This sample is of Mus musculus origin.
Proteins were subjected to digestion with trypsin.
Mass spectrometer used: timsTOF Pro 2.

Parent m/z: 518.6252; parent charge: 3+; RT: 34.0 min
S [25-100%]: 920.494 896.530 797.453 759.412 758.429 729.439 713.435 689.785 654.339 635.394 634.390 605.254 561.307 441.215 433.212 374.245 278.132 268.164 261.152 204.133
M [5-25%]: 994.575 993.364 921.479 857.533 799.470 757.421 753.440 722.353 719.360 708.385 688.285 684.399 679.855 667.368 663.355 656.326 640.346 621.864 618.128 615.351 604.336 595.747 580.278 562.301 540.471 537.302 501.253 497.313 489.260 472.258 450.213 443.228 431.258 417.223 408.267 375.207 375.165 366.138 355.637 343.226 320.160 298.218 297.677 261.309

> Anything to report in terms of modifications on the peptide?
The answer is yes: oxidation on M4.

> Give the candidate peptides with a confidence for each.
TKIM[+15.9949]APVYFILGGK - 0.99

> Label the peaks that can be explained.
  204.133 y2
  261.152 y3
  268.164 int APV
  374.245 y4
  472.258 b4-H2O
  537.302 int YFIL
  561.307 b5
  634.390 y6
  640.346 b6-H2O
  667.368 b12-NH3^2
  757.421 b7
  797.453 y7
  896.530 y8
  920.494 b8